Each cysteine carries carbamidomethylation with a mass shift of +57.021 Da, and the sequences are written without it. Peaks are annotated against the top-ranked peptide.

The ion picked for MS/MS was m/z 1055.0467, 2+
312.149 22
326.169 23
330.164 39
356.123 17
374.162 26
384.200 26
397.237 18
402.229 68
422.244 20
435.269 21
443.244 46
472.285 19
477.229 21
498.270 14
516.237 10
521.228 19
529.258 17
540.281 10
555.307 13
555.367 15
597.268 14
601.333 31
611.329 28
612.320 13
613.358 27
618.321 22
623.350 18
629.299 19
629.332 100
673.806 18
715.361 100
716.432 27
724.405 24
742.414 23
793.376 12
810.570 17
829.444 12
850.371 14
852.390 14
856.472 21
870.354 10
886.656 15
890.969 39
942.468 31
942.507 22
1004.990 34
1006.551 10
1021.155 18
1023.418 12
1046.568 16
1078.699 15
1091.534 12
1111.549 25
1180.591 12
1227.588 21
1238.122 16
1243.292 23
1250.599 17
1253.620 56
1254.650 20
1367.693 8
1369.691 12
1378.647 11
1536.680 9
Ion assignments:
m/z 402.229: y4
m/z 618.321: y6 +ES
m/z 715.361: y7 +P
m/z 1253.620: y12
m/z 1367.693: y13 +N
m/z 330.164: b3 +ESL
m/z 443.244: b4 +L
m/z 629.332: b5 +W
m/z 742.414: b6 +I
m/z 856.472: b7 +N
m/z 611.329: b5-H2O
m/z 724.405: b6-H2O
m/z 601.333: a5
First choice: ESLLWINPQAELPESPSAK (high)
Modifications: none
Elemental formula: C95H149N23O31
Monoisotopic mass: 2108.0790 Da
Mass error: -0.1 ppm
Cleavages seen: 8 of 18
Precursor neutral mass: 2108.079 Da

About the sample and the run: Taxonomy: Mus musculus. Sample details: material: sperm from caudal epididymis; time: 8 weeks old; multiplexed genotypes: Tmem232 knockout and wild type. Proteolytic enzyme: trypsin. Mass spectrometer used: timsTOF Pro. Fragment m/z values are singly charged equivalents where a charge could be assigned, and as recorded otherwise.